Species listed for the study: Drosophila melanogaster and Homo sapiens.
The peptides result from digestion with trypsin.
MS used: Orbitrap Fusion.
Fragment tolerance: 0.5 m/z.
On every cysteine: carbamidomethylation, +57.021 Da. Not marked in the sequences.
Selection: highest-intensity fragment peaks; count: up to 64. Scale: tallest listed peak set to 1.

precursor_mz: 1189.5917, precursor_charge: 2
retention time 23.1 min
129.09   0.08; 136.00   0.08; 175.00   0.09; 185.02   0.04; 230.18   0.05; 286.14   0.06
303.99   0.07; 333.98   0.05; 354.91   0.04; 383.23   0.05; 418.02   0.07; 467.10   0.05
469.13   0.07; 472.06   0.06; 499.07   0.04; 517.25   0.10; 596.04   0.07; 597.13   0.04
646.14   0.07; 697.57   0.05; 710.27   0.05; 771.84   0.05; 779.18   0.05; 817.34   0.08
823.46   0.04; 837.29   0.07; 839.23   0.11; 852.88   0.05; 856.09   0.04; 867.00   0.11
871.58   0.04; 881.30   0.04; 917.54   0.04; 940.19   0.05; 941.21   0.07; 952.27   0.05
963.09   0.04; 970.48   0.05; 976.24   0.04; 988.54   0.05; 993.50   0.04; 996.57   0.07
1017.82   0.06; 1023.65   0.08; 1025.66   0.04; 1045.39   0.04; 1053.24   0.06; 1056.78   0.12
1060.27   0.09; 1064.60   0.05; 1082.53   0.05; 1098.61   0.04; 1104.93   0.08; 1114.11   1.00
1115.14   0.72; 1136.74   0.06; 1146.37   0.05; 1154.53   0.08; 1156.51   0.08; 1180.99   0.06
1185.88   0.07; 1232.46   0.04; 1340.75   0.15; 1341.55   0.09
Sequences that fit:
1) SATKEEQMQITSQVTGQIGWR: 90%
Formula: C100H164N30O35S; Monoisotopic mass: 2377.1696 Da; Cleavages seen: 7 of 20; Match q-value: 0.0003; Protein's organism: Drosophila melanogaster
Marked peaks: y1 175.00; y3 418.02; b5-H2O 499.07; b5 517.25; b6 646.14; y7 817.34; y15^2 867.00; y18^2 1060.27; b10 1146.37; y11 1232.46